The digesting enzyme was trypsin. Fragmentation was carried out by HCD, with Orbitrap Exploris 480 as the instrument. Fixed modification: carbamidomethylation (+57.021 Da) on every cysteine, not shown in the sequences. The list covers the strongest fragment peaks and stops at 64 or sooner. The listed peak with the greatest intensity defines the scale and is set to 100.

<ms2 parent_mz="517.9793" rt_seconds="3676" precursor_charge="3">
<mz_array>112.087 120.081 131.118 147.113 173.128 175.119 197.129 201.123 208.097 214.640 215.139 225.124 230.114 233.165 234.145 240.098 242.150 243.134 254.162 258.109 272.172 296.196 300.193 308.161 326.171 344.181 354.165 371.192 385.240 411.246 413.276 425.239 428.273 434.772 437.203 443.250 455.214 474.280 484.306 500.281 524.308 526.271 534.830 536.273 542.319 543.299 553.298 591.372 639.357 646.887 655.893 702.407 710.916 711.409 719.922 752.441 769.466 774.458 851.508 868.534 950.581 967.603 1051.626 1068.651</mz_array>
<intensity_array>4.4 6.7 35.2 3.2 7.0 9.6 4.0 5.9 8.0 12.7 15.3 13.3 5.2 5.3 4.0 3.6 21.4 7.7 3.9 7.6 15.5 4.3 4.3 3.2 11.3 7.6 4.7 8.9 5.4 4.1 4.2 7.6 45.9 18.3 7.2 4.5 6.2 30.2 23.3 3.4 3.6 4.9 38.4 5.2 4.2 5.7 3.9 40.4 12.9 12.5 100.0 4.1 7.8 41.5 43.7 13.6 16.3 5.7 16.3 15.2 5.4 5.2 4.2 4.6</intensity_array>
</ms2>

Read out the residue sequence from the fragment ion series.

The precursor ion at m/z 517.9793 carries charge 3+, so its neutral mass is 1550.916 Da.

y ladder (C-terminus first), start = water + proton (19.018):
y1 175.119: +156.101 = R
y2 272.172: +97.053 = P
y3 428.273: +156.101 = R
y4 543.299: +115.026 = D
y6 769.466: +226.167 = tentatively L/I + L/I
y7 868.534: +99.068 = V
y8 967.603: +99.069 = V
y9 1068.651: +101.048 = T
Last y ion to MH+: 483.27 = unidentified residues

The b series is read from the N-terminus and starts from a proton (1.007):
b2 242.150: +241.143 = a mass that would fit L/I + Q
b3 371.192: +129.042 = E

From b 371.192, y 1068.651 and the neutral mass: 113.09 = L/I

Result: (241.143 Da)ELTVV(226.167 Da)DRPR, incomplete where a mass is shown. Any L could be I.

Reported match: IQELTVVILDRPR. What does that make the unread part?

Gap 241.143 -> IQ (241.143)
Gap 226.167 -> IL (226.168)
Whole peptide: calculated 1550.914 Da, measured 1550.916.

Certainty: high, 99%
Ion assignments:
m/z 112.09: imm(R-NH3)
m/z 173.13: internal TV-CO
m/z 175.12: y1
m/z 197.13: internal LT-H2O
m/z 201.12: internal TV
m/z 214.64: y3^2+
m/z 215.14: internal LT
m/z 225.12: b2-NH3
m/z 230.11: internal QE-CO
m/z 240.10: internal QE-H2O
m/z 242.15: b2
m/z 243.13: internal EL
m/z 254.16: y2-H2O
m/z 258.11: internal QE
m/z 272.17: y2
m/z 300.19: internal TVV
m/z 326.17: internal ELT-H2O
m/z 344.18: internal ELT
m/z 354.17: b3-NH3
m/z 371.19: b3
m/z 385.24: y6^2+
m/z 411.25: y3-NH3
m/z 413.28: internal LTVV
m/z 428.27: y3
m/z 434.77: y7^2+
m/z 443.25: internal ELTV
m/z 484.31: y8^2+
m/z 526.27: y4-NH3
m/z 534.83: y9^2+
m/z 543.30: y4
m/z 591.37: y10^2+
m/z 639.36: y5-NH3
m/z 646.89: y11-H2O^2+
m/z 655.89: y11^2+
m/z 710.92: y12-H2O^2+
m/z 711.41: y12-NH3^2+
m/z 719.92: y12^2+
m/z 752.44: y6-NH3
m/z 769.47: y6
m/z 851.51: y7-NH3
m/z 868.53: y7
m/z 950.58: y8-NH3
m/z 967.60: y8
m/z 1051.63: y9-NH3
m/z 1068.65: y9